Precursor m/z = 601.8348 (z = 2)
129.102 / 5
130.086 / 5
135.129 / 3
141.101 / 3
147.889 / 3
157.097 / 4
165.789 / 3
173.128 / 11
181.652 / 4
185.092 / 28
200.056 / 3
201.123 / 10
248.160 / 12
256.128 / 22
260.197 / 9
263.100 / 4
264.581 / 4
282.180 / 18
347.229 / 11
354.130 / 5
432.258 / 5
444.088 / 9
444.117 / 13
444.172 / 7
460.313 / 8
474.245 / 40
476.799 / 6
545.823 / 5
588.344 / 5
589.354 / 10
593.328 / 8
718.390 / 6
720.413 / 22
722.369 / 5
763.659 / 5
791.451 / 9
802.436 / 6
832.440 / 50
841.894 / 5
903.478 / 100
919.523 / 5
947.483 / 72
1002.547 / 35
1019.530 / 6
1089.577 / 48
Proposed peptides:
1. LSVANEEIVTK, probability 99%
Mass error: -0.3 ppm
Matched intensity: 53%
Cleavages seen: 9 of 10
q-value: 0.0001
Fragment matches:
129.102,y1-H2O
130.086,y1-NH3
173.128,a2
201.123,b2
248.160,y2
282.180,b3-H2O
347.229,y3
444.172,internal-ANEE
460.313,y4
589.354,y5
593.328,p-NH3^2
718.390,y6
832.440,y7
903.478,y8
1002.547,y9
1089.577,y10

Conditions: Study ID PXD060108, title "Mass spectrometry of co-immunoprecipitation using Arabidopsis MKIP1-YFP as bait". Organism(s): Arabidopsis thaliana. Soluble leaf proteins immunoprecipitated with anti-YFP µMACS beads; TCA precipitation, microwave trypsin digestion, optional Phoenix cleanup; nanoAcquity C18 90-min gradient, Q Exactive DDA top12 HCD; MaxQuant. Sample details: strain: Col-0; extract: anti-YFP co-immunoprecipitate. The proteins had been digested by trypsin. Tandem mass spectra were obtained on Q Exactive. Fragment m/z values are singly charged equivalents where a charge could be assigned, and as recorded otherwise.